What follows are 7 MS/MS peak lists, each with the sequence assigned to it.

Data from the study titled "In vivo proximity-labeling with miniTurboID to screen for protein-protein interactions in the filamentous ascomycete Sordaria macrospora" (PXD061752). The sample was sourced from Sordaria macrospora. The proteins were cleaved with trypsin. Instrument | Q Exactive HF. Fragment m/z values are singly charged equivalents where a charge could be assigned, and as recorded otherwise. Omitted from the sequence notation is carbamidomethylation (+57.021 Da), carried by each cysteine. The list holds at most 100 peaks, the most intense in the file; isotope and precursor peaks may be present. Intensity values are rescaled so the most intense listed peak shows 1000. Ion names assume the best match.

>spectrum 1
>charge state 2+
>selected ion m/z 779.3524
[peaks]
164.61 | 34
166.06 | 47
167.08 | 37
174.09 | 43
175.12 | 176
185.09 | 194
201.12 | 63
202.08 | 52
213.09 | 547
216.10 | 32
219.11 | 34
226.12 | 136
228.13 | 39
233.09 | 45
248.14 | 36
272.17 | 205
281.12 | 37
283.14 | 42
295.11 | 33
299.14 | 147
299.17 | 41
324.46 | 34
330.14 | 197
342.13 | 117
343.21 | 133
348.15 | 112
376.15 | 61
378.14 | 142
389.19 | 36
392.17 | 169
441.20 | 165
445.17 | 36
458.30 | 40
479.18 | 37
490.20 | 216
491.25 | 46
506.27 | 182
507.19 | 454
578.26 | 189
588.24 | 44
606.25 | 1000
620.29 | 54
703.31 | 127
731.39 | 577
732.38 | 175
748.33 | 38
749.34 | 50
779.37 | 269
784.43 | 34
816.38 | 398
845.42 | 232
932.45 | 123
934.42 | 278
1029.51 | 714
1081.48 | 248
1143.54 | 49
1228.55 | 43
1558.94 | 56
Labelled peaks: 174.09 a2, 175.12 y1, 202.08 b2, 330.14 b3, 392.17 y3, 620.29 y5, 748.33 y6, 934.42 y7, 1081.48 y8, 1228.55 y9
Call: NSQFFWQEVGCR
Chance of being right: 0.99

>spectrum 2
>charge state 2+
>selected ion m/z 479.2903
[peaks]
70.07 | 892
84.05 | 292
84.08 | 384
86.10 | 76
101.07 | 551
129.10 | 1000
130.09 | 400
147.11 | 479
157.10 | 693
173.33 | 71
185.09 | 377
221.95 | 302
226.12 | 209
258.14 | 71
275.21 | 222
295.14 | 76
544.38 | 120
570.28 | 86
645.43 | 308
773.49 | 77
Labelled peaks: 70.07 immonium P, 84.05 immonium Q-NH3, 84.08 immonium K-NH3, 86.10 immonium L/I, 101.07 immonium Q, 129.10 y1-H2O, 130.09 y1-NH3, 147.11 y1, 157.10 a2, 185.09 b2, 226.12 int. PQ, 258.14 int. TGV, 275.21 y2, 295.14 b3-H2O, 544.38 y5, 570.28 b6, 645.43 y6, 773.49 y7
Call: SPQTGVIKK
Chance of being right: 0.99

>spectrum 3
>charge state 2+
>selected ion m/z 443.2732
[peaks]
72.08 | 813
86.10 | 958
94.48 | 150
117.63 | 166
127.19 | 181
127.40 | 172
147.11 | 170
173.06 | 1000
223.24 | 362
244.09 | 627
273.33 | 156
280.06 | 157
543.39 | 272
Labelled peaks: 72.08 immonium V, 86.10 immonium L/I, 147.11 y1, 173.06 b2, 244.09 b3, 543.39 y5
Call: DGAVLLGLK
Chance of being right: 0.99

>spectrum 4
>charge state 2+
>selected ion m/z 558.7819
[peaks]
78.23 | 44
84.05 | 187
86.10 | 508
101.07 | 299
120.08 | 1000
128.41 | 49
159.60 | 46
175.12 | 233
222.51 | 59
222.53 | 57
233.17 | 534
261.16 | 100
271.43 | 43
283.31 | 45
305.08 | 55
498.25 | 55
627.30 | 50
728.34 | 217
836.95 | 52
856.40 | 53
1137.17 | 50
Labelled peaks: 84.05 immonium E-H2O, 86.10 immonium L/I, 101.07 immonium Q, 120.08 immonium F, 175.12 y1, 233.17 a2, 261.16 b2, 498.25 y3, 627.30 y4, 728.34 y5, 856.40 y6
Call: FLQTEWHR
Chance of being right: 0.99

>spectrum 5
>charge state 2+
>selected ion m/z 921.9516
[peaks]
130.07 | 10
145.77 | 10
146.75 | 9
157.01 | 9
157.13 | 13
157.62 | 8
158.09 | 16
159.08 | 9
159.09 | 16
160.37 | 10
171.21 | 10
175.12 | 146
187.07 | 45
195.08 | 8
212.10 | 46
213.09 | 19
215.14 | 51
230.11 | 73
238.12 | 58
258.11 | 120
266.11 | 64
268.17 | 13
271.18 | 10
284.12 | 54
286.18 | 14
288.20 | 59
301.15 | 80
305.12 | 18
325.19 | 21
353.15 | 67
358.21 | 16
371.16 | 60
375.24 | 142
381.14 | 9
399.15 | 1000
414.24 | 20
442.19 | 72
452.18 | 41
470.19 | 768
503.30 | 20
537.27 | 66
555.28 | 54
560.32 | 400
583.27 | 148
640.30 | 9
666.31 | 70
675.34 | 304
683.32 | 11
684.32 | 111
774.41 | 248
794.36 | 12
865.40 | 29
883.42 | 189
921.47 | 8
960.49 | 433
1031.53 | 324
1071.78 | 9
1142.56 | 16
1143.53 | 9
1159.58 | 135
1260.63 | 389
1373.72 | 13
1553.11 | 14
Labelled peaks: 158.09 y1-NH3, 159.08 int. AD-CO, 159.09 immonium W, 175.12 y1, 187.07 int. AD, 195.08 b2-H2O, 212.10 int. TQ-H2O, 213.09 b2, 215.14 int. IT, 230.11 int. TQ, 258.11 int. ADA, 266.11 b3-H2O, 268.17 int. AIT-H2O, 271.18 y2-NH3, 284.12 b3, 286.18 int. AIT, 288.20 y2, 301.15 int. TQA, 358.21 y3-NH3, 371.16 a4, 375.24 y3, 381.14 b4-H2O, 399.15 b4, 414.24 int. AITQ, 442.19 a5, 452.18 b5-H2O, 470.19 b5, 503.30 y4, 555.28 a6, 560.32 y5, 583.27 b6, 666.31 b7-H2O, 675.34 y6, 684.32 b7, 774.41 y7, 865.40 b9-H2O, 883.42 b9, 960.49 y8, 1031.53 y9, 1142.56 y10-NH3, 1159.58 y10, 1260.63 y11, 1373.72 y12
Call: [Gln->pyro-Glu]-QTADAITQAWVDGQSLR
Chance of being right: 0.99

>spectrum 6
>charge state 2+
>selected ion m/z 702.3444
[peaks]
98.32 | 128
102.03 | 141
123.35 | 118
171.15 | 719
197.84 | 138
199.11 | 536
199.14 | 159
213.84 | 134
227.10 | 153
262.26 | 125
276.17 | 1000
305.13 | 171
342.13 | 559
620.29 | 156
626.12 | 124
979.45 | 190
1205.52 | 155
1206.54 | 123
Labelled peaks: 171.15 a2, 199.11 int. PE-CO, 199.14 b2, 227.10 int. PE, 276.17 y2, 342.13 int. PED, 620.29 y5, 979.45 y8
Call: VVPEDMLQTDTR
Chance of being right: 0.90

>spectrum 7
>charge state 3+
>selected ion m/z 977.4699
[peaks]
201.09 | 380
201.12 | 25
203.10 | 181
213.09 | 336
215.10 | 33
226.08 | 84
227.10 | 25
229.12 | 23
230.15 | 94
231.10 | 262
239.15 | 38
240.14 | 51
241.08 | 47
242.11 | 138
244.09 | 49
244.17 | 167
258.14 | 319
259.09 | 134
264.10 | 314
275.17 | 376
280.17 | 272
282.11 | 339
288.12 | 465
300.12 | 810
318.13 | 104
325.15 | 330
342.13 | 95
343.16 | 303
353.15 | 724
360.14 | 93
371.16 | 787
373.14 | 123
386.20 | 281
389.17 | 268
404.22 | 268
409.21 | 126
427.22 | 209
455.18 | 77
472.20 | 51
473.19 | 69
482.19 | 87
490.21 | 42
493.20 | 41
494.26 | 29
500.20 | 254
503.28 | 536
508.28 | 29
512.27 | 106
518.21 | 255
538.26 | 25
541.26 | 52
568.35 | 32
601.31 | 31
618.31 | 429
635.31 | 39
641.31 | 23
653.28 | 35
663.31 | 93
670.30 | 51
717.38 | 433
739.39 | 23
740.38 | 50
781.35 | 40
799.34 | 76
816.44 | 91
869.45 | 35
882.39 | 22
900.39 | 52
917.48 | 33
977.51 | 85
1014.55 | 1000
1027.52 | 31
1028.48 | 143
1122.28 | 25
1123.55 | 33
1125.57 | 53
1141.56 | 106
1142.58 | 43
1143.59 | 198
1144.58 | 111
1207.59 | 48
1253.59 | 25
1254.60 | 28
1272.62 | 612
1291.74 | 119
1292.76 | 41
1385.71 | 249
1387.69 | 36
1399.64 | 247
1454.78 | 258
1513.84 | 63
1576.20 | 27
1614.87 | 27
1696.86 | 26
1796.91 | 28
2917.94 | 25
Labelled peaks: 201.09 int. AE, 203.10 a2, 213.09 b2-H2O, 215.10 int. VD, 226.08 int. EN-H2O, 227.10 int. EP, 229.12 int. VE, 230.15 int. TK, 231.10 b2, 241.08 int. EE-H2O, 244.09 int. EN, 258.14 y2-NH3, 259.09 int. EE, 275.17 y2, 288.12 int. SAE, 300.12 b3-H2O, 318.13 b3, 325.15 int. VEN-H2O, 342.13 int. EET-H2O, 343.16 int. VEN, 360.14 int. EET, 371.16 b4-H2O, 373.14 int. ENE, 386.20 y3-H2O, 389.17 b4, 404.22 y3, 427.22 int. EPTV, 472.20 int. VENE, 490.21 a5, 500.20 b5-H2O, 503.28 y4, 512.27 int. PTVVD, 518.21 b5, 541.26 int. PTVEN, 618.31 y5, 670.30 int. PTVENE, 717.38 y6, 816.44 y7, 917.48 y8, 1014.55 y9, 1125.57 y10-H2O, 1143.59 y10, 1254.60 y11-H2O, 1272.62 y11, 1385.71 y12, 1513.84 y13, 1614.87 y14
Call: ETSAEPTVENEETKIEEPTVVDVEQK
Chance of being right: 0.99